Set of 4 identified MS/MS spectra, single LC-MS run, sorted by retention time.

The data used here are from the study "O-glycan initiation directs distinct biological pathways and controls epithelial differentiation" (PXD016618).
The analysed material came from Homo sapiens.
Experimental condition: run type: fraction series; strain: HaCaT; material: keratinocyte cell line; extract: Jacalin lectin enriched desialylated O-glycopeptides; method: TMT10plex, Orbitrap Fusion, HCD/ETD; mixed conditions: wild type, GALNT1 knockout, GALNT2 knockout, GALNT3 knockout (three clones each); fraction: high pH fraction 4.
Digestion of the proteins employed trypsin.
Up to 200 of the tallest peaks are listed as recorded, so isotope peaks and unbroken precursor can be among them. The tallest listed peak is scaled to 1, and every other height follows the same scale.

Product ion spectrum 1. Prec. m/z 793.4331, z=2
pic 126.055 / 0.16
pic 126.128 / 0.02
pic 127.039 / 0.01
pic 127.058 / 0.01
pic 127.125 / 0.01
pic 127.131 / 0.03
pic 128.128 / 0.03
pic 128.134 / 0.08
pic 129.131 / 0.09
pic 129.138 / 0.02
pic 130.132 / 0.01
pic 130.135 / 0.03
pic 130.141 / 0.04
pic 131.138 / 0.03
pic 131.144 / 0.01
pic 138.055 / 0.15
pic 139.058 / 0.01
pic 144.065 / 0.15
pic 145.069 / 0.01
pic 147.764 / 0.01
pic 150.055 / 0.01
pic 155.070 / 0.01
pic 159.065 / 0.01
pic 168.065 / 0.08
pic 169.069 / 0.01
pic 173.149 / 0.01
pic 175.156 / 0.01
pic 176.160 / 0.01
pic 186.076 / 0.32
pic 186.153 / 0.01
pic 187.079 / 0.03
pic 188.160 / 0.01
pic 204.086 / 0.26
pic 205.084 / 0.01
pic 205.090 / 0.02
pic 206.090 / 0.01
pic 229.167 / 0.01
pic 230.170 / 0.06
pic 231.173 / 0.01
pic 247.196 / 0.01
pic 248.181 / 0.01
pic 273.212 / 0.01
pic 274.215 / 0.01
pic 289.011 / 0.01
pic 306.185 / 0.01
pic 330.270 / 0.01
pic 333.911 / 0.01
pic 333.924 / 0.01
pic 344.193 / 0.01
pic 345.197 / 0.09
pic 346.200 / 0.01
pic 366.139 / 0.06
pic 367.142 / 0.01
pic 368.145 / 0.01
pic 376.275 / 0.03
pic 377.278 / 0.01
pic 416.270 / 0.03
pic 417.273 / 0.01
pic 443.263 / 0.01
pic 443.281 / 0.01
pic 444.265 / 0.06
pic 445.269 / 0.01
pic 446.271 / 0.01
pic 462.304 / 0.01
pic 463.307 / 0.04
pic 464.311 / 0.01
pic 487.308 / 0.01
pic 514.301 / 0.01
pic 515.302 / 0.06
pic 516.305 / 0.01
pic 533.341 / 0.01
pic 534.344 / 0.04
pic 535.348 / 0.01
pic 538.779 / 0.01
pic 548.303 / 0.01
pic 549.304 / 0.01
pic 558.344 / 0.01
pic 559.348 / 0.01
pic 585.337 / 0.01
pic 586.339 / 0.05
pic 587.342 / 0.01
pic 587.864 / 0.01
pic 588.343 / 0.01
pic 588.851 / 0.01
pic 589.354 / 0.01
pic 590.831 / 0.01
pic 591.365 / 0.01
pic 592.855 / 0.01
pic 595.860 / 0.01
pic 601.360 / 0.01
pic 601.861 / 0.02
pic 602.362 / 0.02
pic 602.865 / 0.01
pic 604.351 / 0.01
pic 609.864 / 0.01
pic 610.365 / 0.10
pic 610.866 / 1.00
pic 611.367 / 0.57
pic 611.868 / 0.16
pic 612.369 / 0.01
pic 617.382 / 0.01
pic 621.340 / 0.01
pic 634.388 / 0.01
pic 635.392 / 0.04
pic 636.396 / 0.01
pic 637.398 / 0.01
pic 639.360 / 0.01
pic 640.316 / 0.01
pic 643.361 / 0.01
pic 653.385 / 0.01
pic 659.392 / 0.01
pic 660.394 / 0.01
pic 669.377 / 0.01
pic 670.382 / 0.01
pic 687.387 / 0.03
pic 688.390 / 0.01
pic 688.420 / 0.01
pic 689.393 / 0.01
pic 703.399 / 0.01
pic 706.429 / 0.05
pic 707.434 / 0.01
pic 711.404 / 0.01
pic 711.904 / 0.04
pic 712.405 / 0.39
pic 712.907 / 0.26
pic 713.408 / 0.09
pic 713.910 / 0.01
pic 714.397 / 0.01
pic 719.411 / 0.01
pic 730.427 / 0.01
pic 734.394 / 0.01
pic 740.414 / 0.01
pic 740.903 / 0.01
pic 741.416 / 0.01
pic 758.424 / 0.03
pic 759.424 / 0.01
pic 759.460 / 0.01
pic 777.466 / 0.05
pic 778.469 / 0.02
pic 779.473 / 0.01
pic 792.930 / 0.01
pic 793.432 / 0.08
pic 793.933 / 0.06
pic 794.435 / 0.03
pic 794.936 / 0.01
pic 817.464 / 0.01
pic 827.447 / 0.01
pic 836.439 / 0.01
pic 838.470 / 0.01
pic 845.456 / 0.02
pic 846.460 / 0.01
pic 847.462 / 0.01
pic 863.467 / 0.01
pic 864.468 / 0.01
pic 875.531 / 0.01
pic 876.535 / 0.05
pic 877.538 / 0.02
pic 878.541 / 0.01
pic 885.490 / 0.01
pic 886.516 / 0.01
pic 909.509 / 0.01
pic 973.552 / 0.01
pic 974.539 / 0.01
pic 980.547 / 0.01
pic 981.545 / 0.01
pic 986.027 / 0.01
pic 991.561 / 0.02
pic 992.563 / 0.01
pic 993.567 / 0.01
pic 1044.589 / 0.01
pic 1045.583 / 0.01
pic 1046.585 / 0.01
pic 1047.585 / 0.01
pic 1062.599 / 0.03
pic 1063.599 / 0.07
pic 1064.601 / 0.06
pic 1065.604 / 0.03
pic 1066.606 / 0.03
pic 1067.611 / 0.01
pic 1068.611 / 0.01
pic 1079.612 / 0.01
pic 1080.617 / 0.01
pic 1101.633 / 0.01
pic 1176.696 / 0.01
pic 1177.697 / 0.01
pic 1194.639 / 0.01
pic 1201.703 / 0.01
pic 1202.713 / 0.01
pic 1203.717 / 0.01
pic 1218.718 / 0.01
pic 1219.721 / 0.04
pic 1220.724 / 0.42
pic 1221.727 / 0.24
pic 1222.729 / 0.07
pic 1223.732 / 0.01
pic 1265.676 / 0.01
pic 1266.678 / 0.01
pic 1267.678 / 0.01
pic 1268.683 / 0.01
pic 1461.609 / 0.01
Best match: [TMT6plex]-DVAATASK[TMT6plex] + O-linked sugar of composition HexNAc1Hex1 (+365.132 Da) (site open)
Estimated probability: 90%
What each peak is: 376.275 = y1+, 463.307 = y2+, 534.344 = y3+, 635.392 = y4+, 706.429 = y5+, 777.466 = y6+, 876.535 = y7+, 345.197 = b1+, 444.265 = b2+, 515.302 = b3+, 586.339 = b4+, 687.387 = b5+, 758.424 = b6+, 845.456 = b7+, 617.382 = y4-H2O+, 740.414 = b6-H2O+, 416.270 = a2+, 558.344 = a4+, 659.392 = a5+, 730.427 = a6+, 817.464 = a7+, 138.055 = ox HexNAc fragment, 144.065 = ox HexNAc fragment, 168.065 = ox HexNAc-2H2O, 186.076 = ox HexNAc-H2O, 204.086 = ox HexNAc, 366.139 = ox HexHexNAc, 610.866 = Y0++, 712.405 = Y1++, 1220.724 = Y0+, 793.432 = precursor++, 230.170 = cleaved tag, 126.128 = reporter ion, 127.125 = reporter ion, 127.131 = reporter ion, 128.128 = reporter ion, 128.134 = reporter ion, 129.131 = reporter ion, 129.138 = reporter ion, 130.132 = reporter ion, 130.135 = reporter ion, 130.141 = reporter ion, 131.138 = reporter ion, 131.144 = reporter ion, 139.058 = ox HexNAc fragment iso1, 145.069 = ox HexNAc fragment iso1, 169.069 = ox HexNAc-2H2O iso1, 187.079 = ox HexNAc-H2O iso1, 205.090 = ox HexNAc iso1, 206.090 = ox HexNAc iso2, 231.173 = cleaved tag iso1, 346.200 = b1+ iso1, 367.142 = ox HexHexNAc iso1, 368.145 = ox HexHexNAc iso2, 377.278 = y1+ iso1, 417.273 = a2+ iso1, 445.269 = b2+ iso1, 446.271 = b2+ iso2, 464.311 = y2+ iso1, 516.305 = b3+ iso1, 535.348 = y3+ iso1, 559.348 = a4+ iso1, 587.342 = b4+ iso1, 588.343 = b4+ iso2, 611.367 = Y0++ iso1, 611.868 = Y0++ iso2, 612.369 = Y0++ iso3, 636.396 = y4+ iso1, 637.398 = y4+ iso2, 660.394 = a5+ iso1, 688.390 = b5+ iso1, 689.393 = b5+ iso2, 707.434 = y5+ iso1, 712.907 = Y1++ iso1, 713.408 = Y1++ iso2, 713.910 = Y1++ iso3, 741.416 = b6-H2O+ iso1, 759.424 = b6+ iso1, 778.469 = y6+ iso1, 779.473 = y6+ iso2, 793.933 = precursor++ iso1, 794.435 = precursor++ iso2, 794.936 = precursor++ iso3, 846.460 = b7+ iso1, 847.462 = b7+ iso2, 877.538 = y7+ iso1, 878.541 = y7+ iso2, 1221.727 = Y0+ iso1, 1222.729 = Y0+ iso2, 1223.732 = Y0+ iso3

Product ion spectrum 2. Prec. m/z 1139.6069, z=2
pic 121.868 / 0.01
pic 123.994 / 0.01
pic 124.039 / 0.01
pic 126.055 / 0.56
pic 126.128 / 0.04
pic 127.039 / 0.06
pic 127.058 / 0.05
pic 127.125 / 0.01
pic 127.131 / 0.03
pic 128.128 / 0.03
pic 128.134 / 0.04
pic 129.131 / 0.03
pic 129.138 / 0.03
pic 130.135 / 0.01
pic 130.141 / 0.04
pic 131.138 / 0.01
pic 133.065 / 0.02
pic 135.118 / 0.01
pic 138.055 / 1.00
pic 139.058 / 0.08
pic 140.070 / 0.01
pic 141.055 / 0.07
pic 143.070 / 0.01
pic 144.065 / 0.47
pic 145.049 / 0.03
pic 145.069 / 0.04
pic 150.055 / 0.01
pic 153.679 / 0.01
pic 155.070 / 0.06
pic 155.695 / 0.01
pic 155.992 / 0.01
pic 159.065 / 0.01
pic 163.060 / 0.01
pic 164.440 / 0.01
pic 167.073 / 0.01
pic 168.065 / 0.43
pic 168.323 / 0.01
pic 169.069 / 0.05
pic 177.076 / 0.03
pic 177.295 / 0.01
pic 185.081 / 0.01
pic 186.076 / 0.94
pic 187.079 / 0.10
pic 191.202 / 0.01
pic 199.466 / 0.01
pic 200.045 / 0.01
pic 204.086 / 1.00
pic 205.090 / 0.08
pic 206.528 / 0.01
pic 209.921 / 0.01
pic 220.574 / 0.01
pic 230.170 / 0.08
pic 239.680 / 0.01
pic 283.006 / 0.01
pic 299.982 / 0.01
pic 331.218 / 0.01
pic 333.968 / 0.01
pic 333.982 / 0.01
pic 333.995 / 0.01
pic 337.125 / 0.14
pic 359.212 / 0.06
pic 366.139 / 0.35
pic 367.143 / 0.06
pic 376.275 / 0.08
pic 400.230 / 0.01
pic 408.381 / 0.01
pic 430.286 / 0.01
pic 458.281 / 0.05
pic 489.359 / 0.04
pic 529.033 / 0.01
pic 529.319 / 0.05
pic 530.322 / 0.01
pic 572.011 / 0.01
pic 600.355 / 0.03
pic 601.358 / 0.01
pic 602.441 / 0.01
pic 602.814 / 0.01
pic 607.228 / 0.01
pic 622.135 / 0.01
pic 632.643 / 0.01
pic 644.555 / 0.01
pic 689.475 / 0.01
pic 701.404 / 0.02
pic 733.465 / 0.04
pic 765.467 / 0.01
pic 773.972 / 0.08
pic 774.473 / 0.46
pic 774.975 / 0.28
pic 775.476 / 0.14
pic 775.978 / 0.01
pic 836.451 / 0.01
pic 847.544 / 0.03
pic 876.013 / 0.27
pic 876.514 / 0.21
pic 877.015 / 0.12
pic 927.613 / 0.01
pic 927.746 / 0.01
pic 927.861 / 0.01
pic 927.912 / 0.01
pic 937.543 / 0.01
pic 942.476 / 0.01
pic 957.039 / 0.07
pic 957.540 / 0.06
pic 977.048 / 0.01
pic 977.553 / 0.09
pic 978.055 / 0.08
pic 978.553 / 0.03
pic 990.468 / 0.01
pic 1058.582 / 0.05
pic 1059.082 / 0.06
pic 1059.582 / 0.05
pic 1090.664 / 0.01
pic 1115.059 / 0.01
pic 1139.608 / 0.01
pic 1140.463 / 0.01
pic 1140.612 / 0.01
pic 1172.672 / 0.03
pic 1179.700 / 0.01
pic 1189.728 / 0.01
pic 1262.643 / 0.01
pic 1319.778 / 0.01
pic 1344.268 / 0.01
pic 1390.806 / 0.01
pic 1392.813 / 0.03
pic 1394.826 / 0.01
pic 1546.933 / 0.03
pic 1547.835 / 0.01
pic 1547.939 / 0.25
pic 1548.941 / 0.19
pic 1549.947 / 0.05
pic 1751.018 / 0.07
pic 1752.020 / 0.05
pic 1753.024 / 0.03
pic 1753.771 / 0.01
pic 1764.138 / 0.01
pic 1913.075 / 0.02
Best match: [TMT6plex]-EVAATGTSILK[TMT6plex] plus O-linked sugar of composition HexNAc2Hex2 (+730.264 Da), site not determined
Estimated probability: 90%
What each peak is: 376.275 = y1+, 489.359 = y2+, 689.475 = y4+, 847.544 = y6+, 1090.664 = y9+, 359.212 = b1+, 458.281 = b2+, 529.319 = b3+, 600.355 = b4+, 701.404 = b5+, 1172.672 = b10+, 331.218 = a1+, 430.286 = a2+, 138.055 = ox HexNAc fragment, 144.065 = ox HexNAc fragment, 168.065 = ox HexNAc-2H2O, 186.076 = ox HexNAc-H2O, 204.086 = ox HexNAc, 366.139 = ox HexHexNAc, 774.473 = Y0++, 876.013 = Y1++, 1547.939 = Y0+, 1751.018 = Y1+, 1139.608 = precursor++, 230.170 = cleaved tag, 126.128 = reporter ion, 127.125 = reporter ion, 127.131 = reporter ion, 128.128 = reporter ion, 128.134 = reporter ion, 129.131 = reporter ion, 129.138 = reporter ion, 130.135 = reporter ion, 130.141 = reporter ion, 131.138 = reporter ion, 139.058 = ox HexNAc fragment iso1, 145.069 = ox HexNAc fragment iso1, 169.069 = ox HexNAc-2H2O iso1, 187.079 = ox HexNAc-H2O iso1, 205.090 = ox HexNAc iso1, 367.143 = ox HexHexNAc iso1, 530.322 = b3+ iso1, 601.358 = b4+ iso1, 774.975 = Y0++ iso1, 775.476 = Y0++ iso2, 775.978 = Y0++ iso3, 876.514 = Y1++ iso1, 877.015 = Y1++ iso2, 1548.941 = Y0+ iso1, 1549.947 = Y0+ iso2, 1752.020 = Y1+ iso1, 1753.024 = Y1+ iso2

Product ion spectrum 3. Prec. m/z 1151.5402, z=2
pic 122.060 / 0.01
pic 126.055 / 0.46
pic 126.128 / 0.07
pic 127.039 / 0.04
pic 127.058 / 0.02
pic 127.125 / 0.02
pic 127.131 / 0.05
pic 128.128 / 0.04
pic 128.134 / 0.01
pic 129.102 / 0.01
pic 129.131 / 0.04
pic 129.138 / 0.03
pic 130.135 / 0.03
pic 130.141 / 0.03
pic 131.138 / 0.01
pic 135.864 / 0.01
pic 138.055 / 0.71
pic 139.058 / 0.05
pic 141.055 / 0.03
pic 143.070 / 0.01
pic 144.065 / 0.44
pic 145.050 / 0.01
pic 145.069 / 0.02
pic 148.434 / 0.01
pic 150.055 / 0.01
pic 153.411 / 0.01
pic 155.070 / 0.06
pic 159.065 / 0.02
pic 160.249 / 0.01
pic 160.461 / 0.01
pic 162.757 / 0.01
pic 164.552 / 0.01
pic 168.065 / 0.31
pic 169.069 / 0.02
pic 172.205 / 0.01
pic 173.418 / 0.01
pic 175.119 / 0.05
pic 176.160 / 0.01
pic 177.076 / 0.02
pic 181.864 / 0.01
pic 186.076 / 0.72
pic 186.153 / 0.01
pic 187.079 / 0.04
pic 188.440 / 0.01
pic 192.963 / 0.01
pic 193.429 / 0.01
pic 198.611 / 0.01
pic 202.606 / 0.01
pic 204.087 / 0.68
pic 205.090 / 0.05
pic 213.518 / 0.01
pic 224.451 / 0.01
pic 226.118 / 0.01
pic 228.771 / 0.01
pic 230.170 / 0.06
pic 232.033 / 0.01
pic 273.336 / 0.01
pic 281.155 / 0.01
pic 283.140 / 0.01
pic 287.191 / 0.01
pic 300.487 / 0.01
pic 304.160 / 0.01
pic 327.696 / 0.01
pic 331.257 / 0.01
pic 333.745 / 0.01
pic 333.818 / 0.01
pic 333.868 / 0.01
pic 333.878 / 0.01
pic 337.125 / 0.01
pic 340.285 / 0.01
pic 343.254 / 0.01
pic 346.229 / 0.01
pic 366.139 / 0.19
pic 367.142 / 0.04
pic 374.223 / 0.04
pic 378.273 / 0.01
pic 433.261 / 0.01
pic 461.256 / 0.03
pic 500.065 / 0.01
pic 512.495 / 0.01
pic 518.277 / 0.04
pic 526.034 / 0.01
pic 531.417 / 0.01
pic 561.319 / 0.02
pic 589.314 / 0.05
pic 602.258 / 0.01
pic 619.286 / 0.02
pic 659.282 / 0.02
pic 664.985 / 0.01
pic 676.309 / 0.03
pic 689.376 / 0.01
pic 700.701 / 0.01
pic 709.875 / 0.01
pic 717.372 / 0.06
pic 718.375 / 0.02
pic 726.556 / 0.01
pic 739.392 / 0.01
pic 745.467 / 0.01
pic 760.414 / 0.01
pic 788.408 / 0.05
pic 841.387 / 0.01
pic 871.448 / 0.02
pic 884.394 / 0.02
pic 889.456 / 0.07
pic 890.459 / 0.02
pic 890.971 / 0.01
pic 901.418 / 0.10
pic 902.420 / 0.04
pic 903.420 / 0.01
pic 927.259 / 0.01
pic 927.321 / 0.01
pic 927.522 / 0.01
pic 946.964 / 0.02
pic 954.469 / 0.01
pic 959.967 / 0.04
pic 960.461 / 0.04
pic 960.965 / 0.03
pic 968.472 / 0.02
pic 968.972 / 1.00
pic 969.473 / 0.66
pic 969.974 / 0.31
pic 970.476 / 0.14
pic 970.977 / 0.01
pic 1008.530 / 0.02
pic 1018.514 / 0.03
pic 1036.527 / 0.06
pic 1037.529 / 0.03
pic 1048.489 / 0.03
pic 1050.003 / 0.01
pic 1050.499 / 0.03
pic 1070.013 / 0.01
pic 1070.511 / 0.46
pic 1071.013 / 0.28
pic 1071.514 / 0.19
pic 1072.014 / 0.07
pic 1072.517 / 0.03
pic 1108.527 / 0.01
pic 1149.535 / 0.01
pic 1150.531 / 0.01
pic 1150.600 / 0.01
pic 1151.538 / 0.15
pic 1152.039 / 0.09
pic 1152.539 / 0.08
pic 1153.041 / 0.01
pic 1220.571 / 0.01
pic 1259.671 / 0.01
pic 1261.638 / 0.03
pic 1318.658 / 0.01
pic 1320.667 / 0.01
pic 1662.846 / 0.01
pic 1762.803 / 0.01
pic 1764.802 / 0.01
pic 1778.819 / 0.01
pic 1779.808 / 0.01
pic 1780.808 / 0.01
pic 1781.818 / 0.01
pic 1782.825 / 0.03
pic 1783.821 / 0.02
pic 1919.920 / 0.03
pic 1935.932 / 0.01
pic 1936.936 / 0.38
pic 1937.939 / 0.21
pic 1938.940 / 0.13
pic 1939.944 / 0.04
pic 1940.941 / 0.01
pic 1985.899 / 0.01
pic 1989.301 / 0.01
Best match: [TMT6plex]-GSSGAQATFPQGPSMER with O-linked sugar of composition HexNAc1Hex1 (+365.132 Da); the site is not settled
Estimated probability: 90%
What each peak is: 175.119 = y1+, 619.286 = y5+, 676.309 = y6+, 901.418 = y8+, 1048.489 = y9+, 374.223 = b2+, 461.256 = b3+, 518.277 = b4+, 589.314 = b5+, 717.372 = b6+, 788.408 = b7+, 889.456 = b8+, 1036.527 = b9+, 1261.638 = b11+, 659.282 = y6-NH3+, 884.394 = y8-NH3+, 871.448 = b8-H2O+, 1018.514 = b9-H2O+, 561.319 = a5+, 689.376 = a6+, 760.414 = a7+, 1008.530 = a9+, 138.055 = ox HexNAc fragment, 144.065 = ox HexNAc fragment, 168.065 = ox HexNAc-2H2O, 186.076 = ox HexNAc-H2O, 204.087 = ox HexNAc, 366.139 = ox HexHexNAc, 968.972 = Y0++, 1070.511 = Y1++, 1936.936 = Y0+, 1151.538 = precursor++, 226.118 = int PQ, 283.140 = int PQG, 230.170 = cleaved tag, 126.128 = reporter ion, 127.125 = reporter ion, 127.131 = reporter ion, 128.128 = reporter ion, 128.134 = reporter ion, 129.131 = reporter ion, 129.138 = reporter ion, 130.135 = reporter ion, 130.141 = reporter ion, 131.138 = reporter ion, 139.058 = ox HexNAc fragment iso1, 145.069 = ox HexNAc fragment iso1, 169.069 = ox HexNAc-2H2O iso1, 187.079 = ox HexNAc-H2O iso1, 205.090 = ox HexNAc iso1, 367.142 = ox HexHexNAc iso1, 718.375 = b6+ iso1, 890.459 = b8+ iso1, 902.420 = y8+ iso1, 903.420 = y8+ iso2, 969.473 = Y0++ iso1, 969.974 = Y0++ iso2, 970.476 = Y0++ iso3, 1037.529 = b9+ iso1, 1071.013 = Y1++ iso1, 1071.514 = Y1++ iso2, 1072.014 = Y1++ iso3, 1152.039 = precursor++ iso1, 1152.539 = precursor++ iso2, 1153.041 = precursor++ iso3, 1937.939 = Y0+ iso1, 1938.940 = Y0+ iso2, 1939.944 = Y0+ iso3

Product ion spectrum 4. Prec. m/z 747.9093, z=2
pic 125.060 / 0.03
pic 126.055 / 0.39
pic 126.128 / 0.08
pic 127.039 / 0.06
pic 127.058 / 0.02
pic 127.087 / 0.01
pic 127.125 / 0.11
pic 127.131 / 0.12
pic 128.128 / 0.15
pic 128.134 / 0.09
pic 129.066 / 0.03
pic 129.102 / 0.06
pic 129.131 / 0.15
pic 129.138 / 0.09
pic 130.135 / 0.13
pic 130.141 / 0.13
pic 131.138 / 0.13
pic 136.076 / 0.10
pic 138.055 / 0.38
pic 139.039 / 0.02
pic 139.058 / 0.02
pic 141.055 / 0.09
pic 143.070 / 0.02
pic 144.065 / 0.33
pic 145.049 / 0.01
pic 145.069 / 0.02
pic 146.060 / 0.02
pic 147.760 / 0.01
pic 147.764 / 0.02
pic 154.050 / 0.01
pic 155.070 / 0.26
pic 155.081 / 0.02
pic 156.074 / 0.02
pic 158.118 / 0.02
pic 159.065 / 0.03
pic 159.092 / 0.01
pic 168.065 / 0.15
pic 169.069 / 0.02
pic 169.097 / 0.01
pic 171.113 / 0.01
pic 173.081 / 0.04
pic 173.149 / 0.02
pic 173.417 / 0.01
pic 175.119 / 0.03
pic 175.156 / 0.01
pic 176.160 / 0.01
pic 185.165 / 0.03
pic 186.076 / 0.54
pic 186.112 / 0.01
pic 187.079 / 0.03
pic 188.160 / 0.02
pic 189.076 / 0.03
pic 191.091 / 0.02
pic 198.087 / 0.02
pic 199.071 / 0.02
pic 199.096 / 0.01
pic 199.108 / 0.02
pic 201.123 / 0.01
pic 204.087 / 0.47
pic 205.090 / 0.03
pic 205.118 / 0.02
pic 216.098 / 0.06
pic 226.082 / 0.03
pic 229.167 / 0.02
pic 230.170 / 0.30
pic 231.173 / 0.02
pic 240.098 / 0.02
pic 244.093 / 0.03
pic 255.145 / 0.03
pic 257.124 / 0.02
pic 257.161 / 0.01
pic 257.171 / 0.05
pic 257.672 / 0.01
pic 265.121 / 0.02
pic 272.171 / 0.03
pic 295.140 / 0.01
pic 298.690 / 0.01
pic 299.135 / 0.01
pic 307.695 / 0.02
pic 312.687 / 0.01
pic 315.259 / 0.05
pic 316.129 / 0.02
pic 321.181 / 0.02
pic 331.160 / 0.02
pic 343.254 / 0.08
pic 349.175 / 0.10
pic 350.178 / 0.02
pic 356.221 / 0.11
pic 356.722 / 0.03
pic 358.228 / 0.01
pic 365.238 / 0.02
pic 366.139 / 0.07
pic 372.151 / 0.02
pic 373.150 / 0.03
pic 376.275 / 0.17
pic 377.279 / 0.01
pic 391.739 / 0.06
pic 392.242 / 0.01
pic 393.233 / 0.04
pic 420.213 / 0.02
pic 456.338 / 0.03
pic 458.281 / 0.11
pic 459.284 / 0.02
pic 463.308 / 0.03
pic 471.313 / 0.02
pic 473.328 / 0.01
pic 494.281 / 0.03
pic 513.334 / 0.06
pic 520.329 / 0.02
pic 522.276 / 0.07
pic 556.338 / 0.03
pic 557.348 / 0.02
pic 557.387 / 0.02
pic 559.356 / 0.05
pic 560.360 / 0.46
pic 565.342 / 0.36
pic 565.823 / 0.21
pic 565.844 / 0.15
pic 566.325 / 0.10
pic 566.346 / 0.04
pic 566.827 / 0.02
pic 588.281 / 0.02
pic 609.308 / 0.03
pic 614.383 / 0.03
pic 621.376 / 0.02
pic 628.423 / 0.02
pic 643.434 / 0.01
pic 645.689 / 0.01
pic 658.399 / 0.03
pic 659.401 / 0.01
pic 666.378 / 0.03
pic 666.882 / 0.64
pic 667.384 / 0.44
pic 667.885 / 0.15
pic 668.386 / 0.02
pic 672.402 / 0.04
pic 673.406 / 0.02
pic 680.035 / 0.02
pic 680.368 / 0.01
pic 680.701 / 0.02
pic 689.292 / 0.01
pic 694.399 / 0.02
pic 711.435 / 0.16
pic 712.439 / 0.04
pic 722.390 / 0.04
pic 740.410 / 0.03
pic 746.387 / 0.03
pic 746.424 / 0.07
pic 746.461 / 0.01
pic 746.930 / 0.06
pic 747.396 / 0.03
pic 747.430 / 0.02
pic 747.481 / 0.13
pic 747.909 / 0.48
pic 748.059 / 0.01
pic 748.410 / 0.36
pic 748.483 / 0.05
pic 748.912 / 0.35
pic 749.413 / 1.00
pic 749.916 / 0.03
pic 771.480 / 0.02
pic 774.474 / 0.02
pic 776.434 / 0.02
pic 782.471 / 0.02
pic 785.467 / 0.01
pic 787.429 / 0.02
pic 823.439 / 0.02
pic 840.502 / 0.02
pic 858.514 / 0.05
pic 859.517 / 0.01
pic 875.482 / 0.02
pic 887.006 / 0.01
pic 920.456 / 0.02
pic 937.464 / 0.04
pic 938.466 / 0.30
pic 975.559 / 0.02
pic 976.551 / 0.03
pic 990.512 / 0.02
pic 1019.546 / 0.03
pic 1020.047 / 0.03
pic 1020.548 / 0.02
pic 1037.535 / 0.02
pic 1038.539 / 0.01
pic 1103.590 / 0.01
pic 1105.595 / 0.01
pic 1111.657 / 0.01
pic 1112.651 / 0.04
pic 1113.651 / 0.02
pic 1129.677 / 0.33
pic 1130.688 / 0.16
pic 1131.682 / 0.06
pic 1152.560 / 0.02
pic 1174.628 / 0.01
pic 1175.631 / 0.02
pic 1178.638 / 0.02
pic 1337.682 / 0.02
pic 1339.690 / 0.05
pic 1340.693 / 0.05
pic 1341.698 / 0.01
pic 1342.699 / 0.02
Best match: [TMT6plex]-IDVTLSPR + O-linked sugar of composition HexNAc1Hex1 (+365.132 Da) (site open)
Estimated probability: 90%
What each peak is: 175.119 = y1+, 272.171 = y2+, 672.402 = y6+, 787.429 = y7+, 343.254 = b1+, 458.281 = b2+, 658.399 = b4+, 771.480 = b5+, 858.514 = b6+, 255.145 = y2-NH3+, 315.259 = a1+, 138.055 = ox HexNAc fragment, 144.065 = ox HexNAc fragment, 168.065 = ox HexNAc-2H2O, 186.076 = ox HexNAc-H2O, 204.087 = ox HexNAc, 366.139 = ox HexHexNAc, 565.342 = Y0++, 666.882 = Y1++, 1129.677 = Y0+, 747.909 = precursor++, 201.123 = int VT, 230.170 = cleaved tag, 126.128 = reporter ion, 127.125 = reporter ion, 127.131 = reporter ion, 128.128 = reporter ion, 128.134 = reporter ion, 129.131 = reporter ion, 129.138 = reporter ion, 130.135 = reporter ion, 130.141 = reporter ion, 131.138 = reporter ion, 139.058 = ox HexNAc fragment iso1, 145.069 = ox HexNAc fragment iso1, 169.069 = ox HexNAc-2H2O iso1, 187.079 = ox HexNAc-H2O iso1, 205.090 = ox HexNAc iso1, 231.173 = cleaved tag iso1, 459.284 = b2+ iso1, 565.844 = Y0++ iso1, 566.346 = Y0++ iso2, 659.401 = b4+ iso1, 667.384 = Y1++ iso1, 667.885 = Y1++ iso2, 668.386 = Y1++ iso3, 673.406 = y6+ iso1, 748.410 = precursor++ iso1, 748.912 = precursor++ iso2, 859.517 = b6+ iso1, 1130.688 = Y0+ iso1, 1131.682 = Y0+ iso2